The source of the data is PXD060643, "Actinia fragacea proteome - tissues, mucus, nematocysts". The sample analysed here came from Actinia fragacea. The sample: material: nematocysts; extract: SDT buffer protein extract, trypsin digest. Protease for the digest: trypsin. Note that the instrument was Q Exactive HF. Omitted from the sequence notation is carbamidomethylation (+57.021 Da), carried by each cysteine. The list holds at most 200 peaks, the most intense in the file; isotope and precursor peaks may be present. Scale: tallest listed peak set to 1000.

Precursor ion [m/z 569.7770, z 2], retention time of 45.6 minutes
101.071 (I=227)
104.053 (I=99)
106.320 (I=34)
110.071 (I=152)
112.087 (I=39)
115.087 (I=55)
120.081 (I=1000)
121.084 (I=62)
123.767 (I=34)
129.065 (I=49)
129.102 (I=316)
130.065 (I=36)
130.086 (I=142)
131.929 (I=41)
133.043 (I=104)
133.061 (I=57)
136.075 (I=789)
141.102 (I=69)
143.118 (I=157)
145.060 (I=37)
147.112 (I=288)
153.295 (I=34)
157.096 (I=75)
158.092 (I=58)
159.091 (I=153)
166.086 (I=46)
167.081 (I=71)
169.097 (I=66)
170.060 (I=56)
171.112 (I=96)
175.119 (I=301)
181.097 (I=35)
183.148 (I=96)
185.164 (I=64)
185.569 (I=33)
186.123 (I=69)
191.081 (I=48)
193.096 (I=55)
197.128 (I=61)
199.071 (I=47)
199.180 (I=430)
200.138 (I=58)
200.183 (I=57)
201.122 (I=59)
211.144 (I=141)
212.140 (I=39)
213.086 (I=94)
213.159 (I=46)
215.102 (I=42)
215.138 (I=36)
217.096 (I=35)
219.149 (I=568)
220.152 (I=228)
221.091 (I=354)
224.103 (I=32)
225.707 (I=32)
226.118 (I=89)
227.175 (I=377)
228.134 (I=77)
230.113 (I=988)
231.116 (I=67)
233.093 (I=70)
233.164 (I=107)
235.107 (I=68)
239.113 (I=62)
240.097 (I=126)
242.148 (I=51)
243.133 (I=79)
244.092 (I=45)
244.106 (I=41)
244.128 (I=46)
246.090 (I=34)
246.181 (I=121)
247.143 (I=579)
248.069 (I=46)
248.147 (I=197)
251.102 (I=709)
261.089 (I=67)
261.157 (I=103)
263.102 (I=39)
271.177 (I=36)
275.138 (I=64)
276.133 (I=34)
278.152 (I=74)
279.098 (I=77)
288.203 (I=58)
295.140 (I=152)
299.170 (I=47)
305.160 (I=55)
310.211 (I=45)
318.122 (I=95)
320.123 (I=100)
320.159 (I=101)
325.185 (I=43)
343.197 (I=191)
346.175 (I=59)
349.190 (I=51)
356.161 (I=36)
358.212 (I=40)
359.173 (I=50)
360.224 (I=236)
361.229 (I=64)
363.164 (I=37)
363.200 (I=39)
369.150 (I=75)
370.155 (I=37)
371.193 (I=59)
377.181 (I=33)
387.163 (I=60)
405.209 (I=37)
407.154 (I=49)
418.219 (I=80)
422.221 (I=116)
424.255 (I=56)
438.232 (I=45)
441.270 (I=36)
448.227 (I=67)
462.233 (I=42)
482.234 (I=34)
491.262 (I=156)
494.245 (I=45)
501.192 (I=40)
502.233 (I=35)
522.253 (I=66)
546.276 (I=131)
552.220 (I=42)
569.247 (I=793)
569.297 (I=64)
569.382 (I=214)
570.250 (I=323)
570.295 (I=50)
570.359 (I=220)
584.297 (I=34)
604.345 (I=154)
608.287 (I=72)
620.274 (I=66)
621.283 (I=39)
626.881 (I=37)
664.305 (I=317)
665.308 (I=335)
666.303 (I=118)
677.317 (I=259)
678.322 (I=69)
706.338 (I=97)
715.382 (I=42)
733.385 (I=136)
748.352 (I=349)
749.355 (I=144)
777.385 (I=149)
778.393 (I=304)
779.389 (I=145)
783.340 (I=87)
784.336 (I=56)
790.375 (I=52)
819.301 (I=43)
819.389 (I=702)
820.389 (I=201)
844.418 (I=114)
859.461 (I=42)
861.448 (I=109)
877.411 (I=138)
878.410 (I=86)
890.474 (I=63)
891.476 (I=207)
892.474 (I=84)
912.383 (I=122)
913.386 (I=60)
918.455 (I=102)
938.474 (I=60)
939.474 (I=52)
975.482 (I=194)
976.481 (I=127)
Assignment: YGVAAMQGWR
Conf.: 99%
Elemental formula: C51H75N15O13S
Monoisotopic mass: 1137.5389 Da
Mass error: +0.4 ppm
Explained intensity: 22%
Backbone bonds with an ion: 8 of 9
Residues the ladder does not order: G8-W9
Annotated peaks: 175.119 is y1 +R | 418.219 is y3 +GW | 546.276 is y4 +Q | 677.317 is y5 +M | 748.352 is y6 +A | 819.389 is y7 +A | 918.455 is y8 +V | 975.482 is y9 +G | 221.091 is b2 +YG | 320.159 is b3 +V | 462.233 is b5 +AA | 158.092 is y1-NH3 | 193.096 is a2 | 228.134 is internal GVA | 242.148 is internal VAA | 299.170 is internal GVAA | 101.071 is Imm-Q | 104.053 is Imm-M | 112.087 is Imm-R-NH3 | 136.075 is Imm-Y | 159.091 is Imm-W | 678.322 is y5+i | 749.355 is y6+i | 820.389 is y7+i | 976.481 is y9+i
Likely also present: DYQELMNVK, charge 2, m/z 570.27; its peaks: 147.112 is y1 | 246.181 is y2 | 279.098 is b2 | 360.224 is y3 | 407.154 is b3 | 491.262 is y4 | 604.345 is y5 | 733.385 is y6 | 861.448 is y7